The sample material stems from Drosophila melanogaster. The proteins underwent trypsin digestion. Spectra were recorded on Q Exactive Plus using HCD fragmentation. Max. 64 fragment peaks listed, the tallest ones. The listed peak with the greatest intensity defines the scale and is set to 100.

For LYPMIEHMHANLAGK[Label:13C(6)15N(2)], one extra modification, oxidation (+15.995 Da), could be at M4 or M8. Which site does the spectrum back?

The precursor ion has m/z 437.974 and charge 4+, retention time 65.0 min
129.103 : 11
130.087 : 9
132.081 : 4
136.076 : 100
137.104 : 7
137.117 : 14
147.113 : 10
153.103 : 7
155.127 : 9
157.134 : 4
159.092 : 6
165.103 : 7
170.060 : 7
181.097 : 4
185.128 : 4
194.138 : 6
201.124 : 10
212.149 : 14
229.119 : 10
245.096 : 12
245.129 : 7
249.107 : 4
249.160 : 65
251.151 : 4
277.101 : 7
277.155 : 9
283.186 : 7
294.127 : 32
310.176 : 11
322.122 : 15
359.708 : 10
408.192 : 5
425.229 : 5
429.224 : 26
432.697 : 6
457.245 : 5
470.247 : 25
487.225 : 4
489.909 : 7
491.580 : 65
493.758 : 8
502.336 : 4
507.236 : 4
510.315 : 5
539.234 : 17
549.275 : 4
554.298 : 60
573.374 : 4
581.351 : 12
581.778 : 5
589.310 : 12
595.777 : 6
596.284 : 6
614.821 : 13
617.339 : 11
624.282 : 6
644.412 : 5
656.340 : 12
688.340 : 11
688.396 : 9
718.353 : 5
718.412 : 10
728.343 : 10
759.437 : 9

site: M4 | peptide: LYPM[Oxidation]IEHMHANLAGK[Label:13C(6)15N(2)]. M4 fits y8^2+ at 425.229, y9^2+ at 493.758 and y11^2+ at 614.821; the alternative, M8, fails to.

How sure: secure, 99%
Marked peaks: 136.076: imm(Y) | 137.117: y1-18 | 155.127: y1 | 157.134: int LA-28 | 185.128: int LA | 194.138: y2-18 | 212.149: y2 | 245.096: int PM[Oxidation] | 249.160: a2 | 277.155: b2 | 283.186: y3 | 359.708: y7^2+ | 425.229: y8^2+ | 457.245: b4-64 | 487.225: int PM[Oxidation]IE | 491.580: y13^3+ | 493.758: y9^2+ | 507.236: b8-18^2+ | 510.315: y5 | 549.275: y10-18^2+ | 581.351: y6 | 614.821: y11^2+ | 624.282: int PM[Oxidation]IEH | 656.340: y12-64^2+ | 688.340: y12^2+ | 718.412: y7